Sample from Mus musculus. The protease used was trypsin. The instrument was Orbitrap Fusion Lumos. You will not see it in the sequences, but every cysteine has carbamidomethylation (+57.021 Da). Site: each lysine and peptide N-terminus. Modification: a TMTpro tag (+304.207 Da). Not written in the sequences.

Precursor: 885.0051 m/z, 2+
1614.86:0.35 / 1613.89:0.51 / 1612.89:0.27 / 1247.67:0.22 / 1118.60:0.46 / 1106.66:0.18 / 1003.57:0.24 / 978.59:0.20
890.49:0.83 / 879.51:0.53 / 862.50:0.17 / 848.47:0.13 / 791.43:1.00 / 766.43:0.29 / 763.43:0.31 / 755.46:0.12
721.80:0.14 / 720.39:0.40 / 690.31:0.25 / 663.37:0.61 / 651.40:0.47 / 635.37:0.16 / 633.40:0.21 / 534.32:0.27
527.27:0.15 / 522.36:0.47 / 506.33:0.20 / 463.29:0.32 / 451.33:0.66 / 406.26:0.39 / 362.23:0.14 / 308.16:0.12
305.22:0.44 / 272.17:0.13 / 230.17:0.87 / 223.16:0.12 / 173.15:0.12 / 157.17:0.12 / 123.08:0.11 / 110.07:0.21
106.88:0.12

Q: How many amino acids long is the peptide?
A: Its length is 12 residues.

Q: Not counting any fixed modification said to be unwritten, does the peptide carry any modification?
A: No modification to report.

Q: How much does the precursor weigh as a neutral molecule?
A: 1767.996 Da, which is the difference m/z − 1.00728 multiplied by 2.

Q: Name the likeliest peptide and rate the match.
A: TGAEGAVLDEAK
Match confidence: confident, 99%
Not ruled out: nothing close

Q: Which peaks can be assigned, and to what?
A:
* 305.22 = cleaved tag
* 406.26 = b1
* 451.33 = y1
* 463.29 = b2
* 506.33 = a3
* 522.36 = y2
* 534.32 = b3
* 633.40 = y3-H2O
* 635.37 = a4
* 651.40 = y3
* 663.37 = b4
* 720.39 = b5
* 763.43 = a6
* 766.43 = y4
* 791.43 = b6
* 862.50 = y5-NH3
* 879.51 = y5
* 890.49 = b7
* 978.59 = y6
* 1003.57 = b8
* 1106.66 = y8
* 1118.60 = b9
* 1247.67 = b10

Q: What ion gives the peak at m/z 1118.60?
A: Peak m/z 1118.60 -> b9: the first 9 residues (TGAEGAVLD), charge 1+.

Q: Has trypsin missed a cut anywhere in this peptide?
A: None.

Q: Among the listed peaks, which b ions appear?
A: b1, b2, b3, b4, b5, b6, b7, b8, b9 and b10.